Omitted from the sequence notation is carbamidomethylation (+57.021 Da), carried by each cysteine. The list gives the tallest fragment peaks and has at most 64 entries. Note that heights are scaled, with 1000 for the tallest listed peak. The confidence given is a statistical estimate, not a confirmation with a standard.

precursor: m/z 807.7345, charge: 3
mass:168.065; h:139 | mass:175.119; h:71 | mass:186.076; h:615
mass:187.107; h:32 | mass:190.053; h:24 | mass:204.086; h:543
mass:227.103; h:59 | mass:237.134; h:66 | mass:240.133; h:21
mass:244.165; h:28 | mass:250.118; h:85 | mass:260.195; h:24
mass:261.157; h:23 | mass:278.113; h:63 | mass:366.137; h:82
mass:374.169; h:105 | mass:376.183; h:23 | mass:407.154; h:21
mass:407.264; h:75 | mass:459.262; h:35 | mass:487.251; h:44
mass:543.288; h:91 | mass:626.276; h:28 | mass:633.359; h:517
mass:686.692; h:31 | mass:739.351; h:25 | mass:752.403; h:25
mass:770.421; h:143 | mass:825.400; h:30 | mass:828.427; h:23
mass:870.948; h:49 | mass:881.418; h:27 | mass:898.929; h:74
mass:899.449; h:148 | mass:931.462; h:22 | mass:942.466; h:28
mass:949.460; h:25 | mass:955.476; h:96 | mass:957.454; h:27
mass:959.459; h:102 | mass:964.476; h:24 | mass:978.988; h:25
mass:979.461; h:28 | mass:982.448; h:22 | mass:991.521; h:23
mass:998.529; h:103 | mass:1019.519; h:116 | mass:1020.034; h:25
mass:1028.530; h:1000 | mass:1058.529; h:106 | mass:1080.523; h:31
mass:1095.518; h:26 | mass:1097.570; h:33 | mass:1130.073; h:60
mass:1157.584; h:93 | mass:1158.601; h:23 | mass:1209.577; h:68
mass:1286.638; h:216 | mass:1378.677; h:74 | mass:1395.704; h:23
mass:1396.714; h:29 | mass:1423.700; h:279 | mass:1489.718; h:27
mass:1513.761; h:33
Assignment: VSEARPSTMVVEHPEFLK plus O-linked sugar of composition HexNAc1Hex1 (+365.132 Da), site not determined (confidence 0.90)
Measured neutral mass: 2420.182 Da
Ions assigned:
| m/z | ion |
|---|---|
| 1028.530 | Y0 2+ |
| 186.076 | oxonium HexNAc-H2O |
| 204.086 | oxonium HexNAc |
| 633.359 | y5 |
| 1423.700 | b13 |
| 1286.638 | b12 |
| 899.449 | y7 |
| 770.421 | y6 |
| 168.065 | oxonium HexNAc-2H2O |
| 1058.529 | b10 |
| 374.169 | PEF internal |
| 998.529 | y8 |
| 959.459 | b9 |
| 955.476 | b17 2+ |
| 1157.584 | b11 |
| 543.288 | b5 |
| 366.137 | oxonium HexHexNAc |
| 407.264 | y3 |
| 898.929 | b16 2+ |
| 1130.073 | Y1 2+ |
| 227.103 | PE internal |
| 870.948 | y15 2+ |
| 487.251 | PEFL internal |
| 1513.761 | y13 |
| 187.107 | b2 |
| 825.400 | b15 2+ |
| 1396.714 | a13 M+1 |
| 752.403 | y6-H2O |
| 978.988 | y17 2+ |
| 260.195 | y2 |
| 828.427 | b8 |
| 261.157 | FL internal |
| 1395.704 | a13 |
| 931.462 | a9 |

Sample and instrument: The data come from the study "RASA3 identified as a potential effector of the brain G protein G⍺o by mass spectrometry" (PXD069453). The sample derives from Mus musculus. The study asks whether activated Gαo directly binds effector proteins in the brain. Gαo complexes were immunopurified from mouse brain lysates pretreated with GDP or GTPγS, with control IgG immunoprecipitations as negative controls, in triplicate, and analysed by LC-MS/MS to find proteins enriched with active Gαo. Sample details: material: whole brain lysate immunoprecipitate; treatment: anti-Gαo IP, GTPγS; dose: 100 µM nucleotide; extract: gel plug in-gel tryptic digest. Cleaved with trypsin. For these measurements the instrument was Q Exactive Plus.